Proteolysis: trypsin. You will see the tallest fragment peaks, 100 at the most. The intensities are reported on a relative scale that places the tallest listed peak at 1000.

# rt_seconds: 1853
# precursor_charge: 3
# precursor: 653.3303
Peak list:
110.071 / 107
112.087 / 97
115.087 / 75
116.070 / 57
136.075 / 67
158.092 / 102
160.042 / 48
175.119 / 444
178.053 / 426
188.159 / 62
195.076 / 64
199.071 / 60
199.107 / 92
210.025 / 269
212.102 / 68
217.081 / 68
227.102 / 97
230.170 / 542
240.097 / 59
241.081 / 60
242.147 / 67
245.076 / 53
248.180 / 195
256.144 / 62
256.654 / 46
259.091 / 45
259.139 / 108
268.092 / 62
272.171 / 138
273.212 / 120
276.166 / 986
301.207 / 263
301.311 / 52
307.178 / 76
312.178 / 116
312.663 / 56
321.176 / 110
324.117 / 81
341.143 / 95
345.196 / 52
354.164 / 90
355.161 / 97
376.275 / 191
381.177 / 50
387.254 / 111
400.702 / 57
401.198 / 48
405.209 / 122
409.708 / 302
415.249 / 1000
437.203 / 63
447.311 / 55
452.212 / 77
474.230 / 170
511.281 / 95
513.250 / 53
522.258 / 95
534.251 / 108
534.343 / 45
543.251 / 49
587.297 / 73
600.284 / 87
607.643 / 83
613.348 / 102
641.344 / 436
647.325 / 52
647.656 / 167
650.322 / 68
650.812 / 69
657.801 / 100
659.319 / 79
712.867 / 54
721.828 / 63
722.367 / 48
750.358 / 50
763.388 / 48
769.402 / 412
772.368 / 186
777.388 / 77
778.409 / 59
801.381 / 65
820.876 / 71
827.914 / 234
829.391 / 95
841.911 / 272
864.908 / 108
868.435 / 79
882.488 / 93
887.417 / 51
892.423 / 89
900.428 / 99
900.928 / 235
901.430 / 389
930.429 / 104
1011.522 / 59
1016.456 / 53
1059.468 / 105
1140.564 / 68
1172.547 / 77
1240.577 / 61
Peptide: (tmt)-ANPEQLEEQREETR (secure)
Molecular formula: C77[13C]4H133N24[15N]O31
Theoretical neutral mass: 1956.9704 Da
Intensity explained: 60%
Bonds covered: 11 of 13
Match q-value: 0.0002
Precursor neutral mass: 1956.969 Da
Order not fixed by the main ion series: P3-E4, Q9-R10
Peak assignments:
mz,ion
112.087,imm R-NH3
158.092,y1-NH3
175.119,y1
199.107,PE-CO internal
212.102,NP internal
227.102,PE internal
230.170,cleaved tag
241.081,EE-H2O internal
242.147,QL internal
259.091,EE internal
259.139,y2-NH3
273.212,a1
276.166,y2
301.207,b1
341.143,NPE internal
355.161,PEQ internal
387.254,a2
400.702,y6-H2O++
401.198,y6-NH3++
405.209,y3
409.708,y6++
415.249,b2
474.230,y7++
534.251,y4
543.251,EEQR internal
613.348,a4
641.344,b4
647.325,parent-H2O+++
647.656,parent-NH3+++
650.322,y10-H2O++
650.812,y10-NH3++
659.319,y10++
712.867,b10++
769.402,b5
772.368,y12++
777.388,b11++
801.381,y6-NH3
820.876,y13-NH3++
829.391,y13++
841.911,b12++
882.488,b6
930.429,y7-NH3
1011.522,b7
1059.468,y8-NH3
1140.564,b8
1172.547,y9-NH3